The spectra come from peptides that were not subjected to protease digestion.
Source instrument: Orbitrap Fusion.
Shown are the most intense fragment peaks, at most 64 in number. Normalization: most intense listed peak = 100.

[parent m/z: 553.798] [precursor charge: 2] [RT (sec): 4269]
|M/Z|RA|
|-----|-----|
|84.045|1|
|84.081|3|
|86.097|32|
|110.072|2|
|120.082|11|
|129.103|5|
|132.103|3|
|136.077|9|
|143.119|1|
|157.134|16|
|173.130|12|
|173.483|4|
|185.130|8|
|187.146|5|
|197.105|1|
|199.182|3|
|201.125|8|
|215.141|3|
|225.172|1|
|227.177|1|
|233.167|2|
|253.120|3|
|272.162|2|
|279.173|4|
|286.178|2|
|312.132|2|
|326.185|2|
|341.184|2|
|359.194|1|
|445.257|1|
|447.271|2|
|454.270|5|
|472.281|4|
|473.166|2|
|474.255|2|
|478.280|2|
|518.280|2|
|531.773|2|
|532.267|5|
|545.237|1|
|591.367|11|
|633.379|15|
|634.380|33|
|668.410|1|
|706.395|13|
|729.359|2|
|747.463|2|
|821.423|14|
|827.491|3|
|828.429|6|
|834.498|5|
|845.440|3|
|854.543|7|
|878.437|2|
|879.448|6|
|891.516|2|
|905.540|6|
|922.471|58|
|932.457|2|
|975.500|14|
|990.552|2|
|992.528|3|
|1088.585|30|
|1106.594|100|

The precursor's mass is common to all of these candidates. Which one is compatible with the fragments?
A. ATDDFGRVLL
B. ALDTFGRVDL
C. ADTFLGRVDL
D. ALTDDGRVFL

ALTDDGRVFL, option D.

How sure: 99%
Labelled peaks: 86.10 -> immonium L/I, 120.08 -> immonium F, 132.10 -> y1, 157.13 -> a2, 185.13 -> b2, 279.17 -> y2, 286.18 -> b3, 518.28 -> y9²⁺, 591.37 -> y5, 706.40 -> y6, 729.36 -> b7, 821.42 -> y7, 828.43 -> b8, 922.47 -> y8, 975.50 -> b9, 1106.59 -> prec
Looks chimeric with: SLASLPPLHVA, 2+, precursor 552.83. Ions: 201.13 -> b2, 272.16 -> b3, 326.19 -> y3, 359.19 -> b4, 472.28 -> b5, 633.38 -> y6